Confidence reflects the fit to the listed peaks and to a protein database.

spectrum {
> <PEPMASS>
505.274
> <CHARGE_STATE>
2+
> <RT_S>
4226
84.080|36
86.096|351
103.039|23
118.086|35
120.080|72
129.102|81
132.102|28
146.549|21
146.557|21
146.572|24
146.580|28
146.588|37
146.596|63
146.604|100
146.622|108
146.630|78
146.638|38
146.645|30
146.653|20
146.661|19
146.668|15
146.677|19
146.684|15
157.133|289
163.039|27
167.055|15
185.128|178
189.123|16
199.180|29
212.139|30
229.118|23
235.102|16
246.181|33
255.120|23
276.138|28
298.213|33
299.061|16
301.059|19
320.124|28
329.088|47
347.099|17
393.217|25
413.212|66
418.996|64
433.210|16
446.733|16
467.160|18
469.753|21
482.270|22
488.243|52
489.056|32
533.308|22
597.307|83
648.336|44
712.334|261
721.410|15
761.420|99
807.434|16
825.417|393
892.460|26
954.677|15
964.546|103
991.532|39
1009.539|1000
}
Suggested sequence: ALLDGFM[Oxidation]KV (99%)
PTMs: oxidation on M7
Molecular formula: C46H76N10O13S
Calculated mass: 1008.5314 Da
Bond coverage: 7 of 8
From protein: Inactive heparanase-2 (HPSE2, Q8WWQ2)
Residues: 315-323
Observed mass: 1008.533 Da
Stretches of unproven order: G5-F6
Ion assignments: y1 = 118.086, y2 = 246.181, y3 = 393.217, y5 = 597.307, y6 = 712.334, y7 = 825.417, y7^2+ = 413.212, y8^2+ = 469.753, b2 = 185.128, b3 = 298.213, b8 = 892.460, b8^2+ = 446.733, y5-CH4SO = 533.308, y6-CH4SO = 648.336, y7-CH4SO = 761.420, a2 = 157.133, prec = 1009.539, LD internal = 229.118, M[Oxidation]K internal = 276.138, DGF internal = 320.124, LDGF internal = 433.210, DGFM[Oxidation] internal = 467.160, Imm-K-NH3 = 84.080, Imm-L/I = 86.096, Imm-F = 120.080

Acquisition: Source species: Homo sapiens. The sample: run type: fraction series; strain: SK-N-MC expressing HLA-A*02:01; material: cells; health: Ewing sarcoma; treatment: untreated; extract: HLA class I peptides (bb7.2 immunoprecipitation); fraction: 3. Sample preparation did not include digestion with a protease. Instrument: Orbitrap Fusion.